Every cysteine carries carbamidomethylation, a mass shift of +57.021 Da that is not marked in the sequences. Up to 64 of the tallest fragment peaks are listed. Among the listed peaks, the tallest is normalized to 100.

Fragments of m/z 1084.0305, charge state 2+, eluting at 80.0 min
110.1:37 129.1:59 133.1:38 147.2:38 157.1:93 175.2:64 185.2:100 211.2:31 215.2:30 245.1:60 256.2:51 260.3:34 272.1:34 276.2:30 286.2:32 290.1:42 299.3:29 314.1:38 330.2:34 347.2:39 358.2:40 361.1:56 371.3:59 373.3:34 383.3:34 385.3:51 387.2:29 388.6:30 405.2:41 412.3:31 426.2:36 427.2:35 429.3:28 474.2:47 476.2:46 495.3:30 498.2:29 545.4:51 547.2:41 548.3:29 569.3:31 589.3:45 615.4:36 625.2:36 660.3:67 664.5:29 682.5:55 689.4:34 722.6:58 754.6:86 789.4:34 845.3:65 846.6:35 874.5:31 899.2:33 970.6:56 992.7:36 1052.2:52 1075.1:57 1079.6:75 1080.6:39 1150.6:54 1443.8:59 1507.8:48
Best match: ALADCEPM(+15.99)LASFYHATLLK
Certainty: 0.99
Modified residues: oxidation on M8; Molecular formula: C97H151N23O29S2; Error: -1.2 ppm; Backbone bonds with an ion: 14 of 18; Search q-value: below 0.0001; Order not shown by the fragments: A1-L2, C5-E6, P7-L9
Fragment matches: 110.1 = imm(H) | 129.1 = y1-H2O | 147.2 = y1 | 157.1 = a2 | 185.2 = b2 | 256.2 = b3 | 260.3 = y2 | 371.3 = b4 | 373.3 = y3 | 474.2 = y4 | 545.4 = y5 | 660.3 = b6 | 664.5 = y6-H2O | 682.5 = y6 | 754.6 = y13(2+) | 845.3 = y7 | 899.2 = y15(2+) | 992.7 = y8 | 1075.1 = parent-H2O(2+) | 1079.6 = y9 | 1080.6 = y9 M+1 | 1150.6 = y10 | 1507.8 = y13

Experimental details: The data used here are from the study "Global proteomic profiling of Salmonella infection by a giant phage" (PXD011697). Conditions of this sample: organism: Salmonella enterica serovar Typhimurium; material: cells; medium: M9CA medium with glucose. Digestion was done with trypsin. Instrument of acquisition: Orbitrap Fusion Lumos. Fragment m/z values are accurate only to about 0.5.